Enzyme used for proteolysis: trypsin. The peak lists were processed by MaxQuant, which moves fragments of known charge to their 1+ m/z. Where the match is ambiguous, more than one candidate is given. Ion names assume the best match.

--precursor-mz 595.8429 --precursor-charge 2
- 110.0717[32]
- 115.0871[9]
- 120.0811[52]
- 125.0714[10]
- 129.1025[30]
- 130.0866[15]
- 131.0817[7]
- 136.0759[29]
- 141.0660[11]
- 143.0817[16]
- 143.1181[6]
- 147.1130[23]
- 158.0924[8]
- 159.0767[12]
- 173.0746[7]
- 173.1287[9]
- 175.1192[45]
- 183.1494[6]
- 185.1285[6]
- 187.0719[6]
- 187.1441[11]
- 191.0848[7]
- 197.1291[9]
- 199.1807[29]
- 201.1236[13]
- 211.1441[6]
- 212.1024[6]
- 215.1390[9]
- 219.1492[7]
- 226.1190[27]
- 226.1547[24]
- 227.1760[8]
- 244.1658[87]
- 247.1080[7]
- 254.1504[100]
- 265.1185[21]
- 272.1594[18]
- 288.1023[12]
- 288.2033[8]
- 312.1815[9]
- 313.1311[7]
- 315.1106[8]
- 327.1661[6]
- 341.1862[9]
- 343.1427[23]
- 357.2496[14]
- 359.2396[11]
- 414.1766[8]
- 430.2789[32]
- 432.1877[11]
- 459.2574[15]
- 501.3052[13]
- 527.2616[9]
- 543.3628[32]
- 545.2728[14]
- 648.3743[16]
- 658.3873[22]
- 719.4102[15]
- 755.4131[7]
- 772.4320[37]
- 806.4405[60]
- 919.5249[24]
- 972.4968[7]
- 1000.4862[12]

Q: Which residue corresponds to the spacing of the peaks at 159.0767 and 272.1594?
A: Gap: 113.0827 | Match: leucine or isoleucine (L/I) | Residue mass: 113.0841

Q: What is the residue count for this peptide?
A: It has 12 residues.

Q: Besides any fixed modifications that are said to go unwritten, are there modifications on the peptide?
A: Negative.

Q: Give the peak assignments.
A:
- y1, 147.1130
- y2, 244.1658
- y3, 357.2496
- y5, 501.3052
- y6, 648.3743
- y7, 719.4102
- y8, 806.4405
- y9, 919.5249
- b2, 159.0767
- b3, 272.1594
- y1-H2O, 129.1025
- y1-NH3, 130.0866
- y2-H2O, 226.1547
- b2-H2O, 141.0660
- b3-H2O, 254.1504
- a2, 131.0817
- Imm-F, 120.0811

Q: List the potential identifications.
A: GTIISAFGSLPK
Certainty: 0.99

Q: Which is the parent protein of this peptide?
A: SAP30-binding protein (LOC118265914, A0A2H1W3S1, Spodoptera frugiperda), residues 271 to 282 (shared; other genes: 1).